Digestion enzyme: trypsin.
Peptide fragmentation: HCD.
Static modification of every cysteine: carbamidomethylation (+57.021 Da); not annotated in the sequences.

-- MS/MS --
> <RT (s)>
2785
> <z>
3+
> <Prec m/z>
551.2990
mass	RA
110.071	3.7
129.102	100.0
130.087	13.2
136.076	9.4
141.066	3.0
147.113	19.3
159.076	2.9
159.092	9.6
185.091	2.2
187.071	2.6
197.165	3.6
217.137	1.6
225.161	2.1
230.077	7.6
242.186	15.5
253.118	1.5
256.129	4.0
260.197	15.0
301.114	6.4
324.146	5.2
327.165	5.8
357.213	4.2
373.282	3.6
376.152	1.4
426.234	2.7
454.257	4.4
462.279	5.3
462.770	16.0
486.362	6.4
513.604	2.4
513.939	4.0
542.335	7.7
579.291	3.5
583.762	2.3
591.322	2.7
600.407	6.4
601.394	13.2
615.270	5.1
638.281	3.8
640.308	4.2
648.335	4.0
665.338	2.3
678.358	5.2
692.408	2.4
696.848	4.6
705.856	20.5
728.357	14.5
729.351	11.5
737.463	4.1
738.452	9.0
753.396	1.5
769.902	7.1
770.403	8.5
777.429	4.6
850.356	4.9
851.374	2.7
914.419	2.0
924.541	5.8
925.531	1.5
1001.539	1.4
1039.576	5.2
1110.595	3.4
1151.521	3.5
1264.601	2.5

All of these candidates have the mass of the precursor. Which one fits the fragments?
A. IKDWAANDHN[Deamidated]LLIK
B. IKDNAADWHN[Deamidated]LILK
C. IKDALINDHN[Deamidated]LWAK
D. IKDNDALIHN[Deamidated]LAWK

Answer: B
The matched b and y ions number 16 for A, 20 for B, 7 for C and 9 for D.

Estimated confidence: 99%
Assignments: 110.071 is H immonium | 129.102 is y1-H2O | 130.087 is y1-NH3 | 147.113 is y1 | 159.076 is internal AD-CO | 159.092 is W immonium | 187.071 is internal AD | 225.161 is b2-NH3 | 230.077 is internal DN | 242.186 is b2 | 260.197 is y2 | 301.114 is internal DNA | 324.146 is internal WH | 357.213 is b3 | 373.282 is y3 | 454.257 is y7-NH3(2+) | 462.770 is y7(2+) | 486.362 is y4 | 513.604 is y13(3+) | 513.939 is y13(3+)+i | 583.762 is b10(2+) | 591.322 is y10(2+) | 601.394 is y5 | 640.308 is b11(2+) | 648.335 is y11(2+) | 696.848 is b12(2+) | 705.856 is y12(2+) | 728.357 is b7 | 738.452 is y6 | 753.396 is b13(2+) | 769.902 is y13(2+) | 770.403 is y13(2+)+i | 924.541 is y7 | 1110.595 is y9